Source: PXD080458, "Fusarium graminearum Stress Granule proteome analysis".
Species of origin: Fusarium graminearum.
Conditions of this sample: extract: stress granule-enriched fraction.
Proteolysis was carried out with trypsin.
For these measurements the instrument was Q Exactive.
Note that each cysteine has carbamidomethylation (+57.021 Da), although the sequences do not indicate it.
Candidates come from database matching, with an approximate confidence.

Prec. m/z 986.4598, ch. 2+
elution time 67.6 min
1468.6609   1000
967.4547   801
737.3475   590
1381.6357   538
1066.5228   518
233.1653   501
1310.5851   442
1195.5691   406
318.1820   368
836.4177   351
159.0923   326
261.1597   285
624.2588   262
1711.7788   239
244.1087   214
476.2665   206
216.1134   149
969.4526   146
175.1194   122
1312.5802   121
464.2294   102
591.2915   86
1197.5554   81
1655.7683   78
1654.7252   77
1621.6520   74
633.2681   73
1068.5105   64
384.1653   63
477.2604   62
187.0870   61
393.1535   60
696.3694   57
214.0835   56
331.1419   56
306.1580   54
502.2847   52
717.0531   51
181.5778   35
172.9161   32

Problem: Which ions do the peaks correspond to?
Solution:
159.09 imm W
175.12 y1
216.11 internal GW-CO
233.17 a2
244.11 internal GW
261.16 b2
306.16 y2
318.18 b3
331.14 internal GWS
464.23 y4
591.29 b5
624.26 y5
737.35 y6
836.42 y7
967.45 y8
1066.52 y9
1195.57 y10
1310.59 y11
1381.64 y12
1468.66 y13
1654.73 y14
1711.78 y15

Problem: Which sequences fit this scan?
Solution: FLGWSADEVMVLCSAMR
ID confidence: firm